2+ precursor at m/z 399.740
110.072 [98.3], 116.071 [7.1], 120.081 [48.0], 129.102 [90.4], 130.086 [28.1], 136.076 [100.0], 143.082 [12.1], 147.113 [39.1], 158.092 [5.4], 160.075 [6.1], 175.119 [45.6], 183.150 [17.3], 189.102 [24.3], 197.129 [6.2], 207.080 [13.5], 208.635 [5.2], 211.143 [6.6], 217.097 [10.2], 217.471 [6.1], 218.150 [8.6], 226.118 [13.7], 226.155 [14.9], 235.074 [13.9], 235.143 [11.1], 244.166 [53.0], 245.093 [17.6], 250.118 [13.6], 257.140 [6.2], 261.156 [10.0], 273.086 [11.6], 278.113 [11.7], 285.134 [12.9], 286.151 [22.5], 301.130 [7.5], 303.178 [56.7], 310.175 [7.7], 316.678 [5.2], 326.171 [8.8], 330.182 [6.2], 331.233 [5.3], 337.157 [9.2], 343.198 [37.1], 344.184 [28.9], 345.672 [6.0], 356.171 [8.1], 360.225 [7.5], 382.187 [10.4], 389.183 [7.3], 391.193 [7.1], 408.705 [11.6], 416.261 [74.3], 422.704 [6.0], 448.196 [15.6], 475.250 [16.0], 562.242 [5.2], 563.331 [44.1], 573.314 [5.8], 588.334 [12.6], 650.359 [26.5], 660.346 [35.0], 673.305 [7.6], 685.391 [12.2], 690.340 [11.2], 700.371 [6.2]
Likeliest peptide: IPIDVNK [0.90]
Chemical formula: C36H63N9O11; Theoretical neutral mass: 797.4647 Da; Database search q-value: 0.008; Protein's organism: Anncaliia algerae; Order not fixed by the main ion series: none
Identified fragments: 129.102 = y1-H2O, 147.113 = y1, 343.198 = y6++, 130.086 = y1-NH3, 183.150 = a2, 475.250 = y4, 588.334 = y5, 685.391 = y6, 261.156 = y2, 360.225 = y3, 211.143 = b2

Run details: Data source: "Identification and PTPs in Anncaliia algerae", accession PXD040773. The analysed material came from Anncaliia algerae. The protein sample was treated with trypsin for digestion. Fragment spectra were generated by HCD and measured on Q Exactive HF.